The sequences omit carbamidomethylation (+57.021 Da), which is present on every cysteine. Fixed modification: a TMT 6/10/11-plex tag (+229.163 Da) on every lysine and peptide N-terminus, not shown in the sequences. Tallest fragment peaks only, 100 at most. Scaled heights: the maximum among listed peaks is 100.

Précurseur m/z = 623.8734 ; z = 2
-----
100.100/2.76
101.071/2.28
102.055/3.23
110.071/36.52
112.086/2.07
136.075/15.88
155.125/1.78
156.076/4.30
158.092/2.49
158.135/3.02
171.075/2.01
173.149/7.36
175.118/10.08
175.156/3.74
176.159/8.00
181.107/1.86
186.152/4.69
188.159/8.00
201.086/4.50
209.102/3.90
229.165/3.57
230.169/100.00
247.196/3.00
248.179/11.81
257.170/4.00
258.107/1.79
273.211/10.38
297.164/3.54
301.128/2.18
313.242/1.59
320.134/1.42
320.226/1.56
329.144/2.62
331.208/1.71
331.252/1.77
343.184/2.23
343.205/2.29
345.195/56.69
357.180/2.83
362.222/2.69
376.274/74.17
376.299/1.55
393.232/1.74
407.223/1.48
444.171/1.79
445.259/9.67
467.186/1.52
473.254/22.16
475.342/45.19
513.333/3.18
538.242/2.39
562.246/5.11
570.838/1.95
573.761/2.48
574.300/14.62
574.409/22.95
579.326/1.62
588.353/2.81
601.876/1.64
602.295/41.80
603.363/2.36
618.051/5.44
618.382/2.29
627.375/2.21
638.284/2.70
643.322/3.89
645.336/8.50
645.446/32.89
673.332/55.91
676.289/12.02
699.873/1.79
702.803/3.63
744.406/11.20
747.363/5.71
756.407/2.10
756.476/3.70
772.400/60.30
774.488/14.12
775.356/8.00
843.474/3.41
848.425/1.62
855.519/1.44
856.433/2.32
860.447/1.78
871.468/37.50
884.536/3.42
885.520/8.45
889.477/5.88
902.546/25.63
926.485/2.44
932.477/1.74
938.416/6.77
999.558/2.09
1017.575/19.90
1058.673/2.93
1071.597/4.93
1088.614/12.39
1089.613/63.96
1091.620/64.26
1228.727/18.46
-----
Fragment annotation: immonium Q (101.071), immonium E (102.055), EA internal (201.086), cleaved tag (230.169), QE internal (258.107), QEA internal (329.144), b1 (345.195), y1 (376.274), a2 (445.259), b2 (473.254), y2 (475.342), a3 (574.300), y3 (574.409), b3 (602.295), a4 (645.336), y4 (645.446), b4 (673.332), a5 (744.406), y5-18 (756.476), b5 (772.400), y5 (774.488), a6 (843.474), b6 (871.468), y6-18 (884.536), y6-17 (885.520), y6 (902.546)
Rank 1: DQEAVVK (prob. 99%)
Monoisotopic mass: 1245.7334 Da | Backbone bonds with an ion: 6 of 6 | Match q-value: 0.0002 | Species: Nematostella vectensis | Observed mass: 1245.732 Da | Order not shown by the fragments: none

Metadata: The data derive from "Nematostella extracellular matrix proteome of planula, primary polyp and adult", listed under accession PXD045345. Source organism: Nematostella vectensis. Sample conditions: material: decellularized mesoglea (extracellular matrix). Cleavage enzyme: trypsin. The experiment used Q Exactive as its mass spectrometer.